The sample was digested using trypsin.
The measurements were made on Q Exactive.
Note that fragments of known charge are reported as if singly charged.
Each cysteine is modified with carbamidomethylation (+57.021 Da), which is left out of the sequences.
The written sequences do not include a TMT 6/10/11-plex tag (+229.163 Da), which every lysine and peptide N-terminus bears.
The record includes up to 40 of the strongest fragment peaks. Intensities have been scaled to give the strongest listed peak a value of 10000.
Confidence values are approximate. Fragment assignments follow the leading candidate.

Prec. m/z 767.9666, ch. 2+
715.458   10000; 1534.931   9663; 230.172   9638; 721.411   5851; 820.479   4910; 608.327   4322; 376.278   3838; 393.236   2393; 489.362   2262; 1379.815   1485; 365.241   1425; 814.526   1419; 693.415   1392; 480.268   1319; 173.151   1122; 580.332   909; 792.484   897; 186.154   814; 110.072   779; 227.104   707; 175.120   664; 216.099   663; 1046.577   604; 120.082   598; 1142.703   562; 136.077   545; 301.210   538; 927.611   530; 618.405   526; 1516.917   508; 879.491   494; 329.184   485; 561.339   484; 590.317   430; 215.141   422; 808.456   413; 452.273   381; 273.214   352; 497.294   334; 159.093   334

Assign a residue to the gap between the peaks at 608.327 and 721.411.
The spacing comes out at 113.084. That corresponds to leucine or isoleucine (L/I), residue mass 113.084.

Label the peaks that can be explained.
376.278 is y1+, 489.362 is y2+, 618.405 is y3+, 715.458 is y4+, 814.526 is y5+, 927.611 is y6+, 1142.703 is y8+, 393.236 is b1+, 480.268 is b2+, 608.327 is b3+, 721.411 is b4+, 820.479 is b5+, 1046.577 is b7+, 590.317 is b3-H2O+, 365.241 is a1+, 452.273 is a2+, 580.332 is a3+, 693.415 is a4+, 792.484 is a5+, 1534.931 is precursor+, 216.099 is internal SQ, 227.104 is internal PE, 329.184 is internal SQL, 136.077 is imm Y, 230.172 is cleaved tag

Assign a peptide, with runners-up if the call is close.
- YSQLVPEIK - almost certain, 99%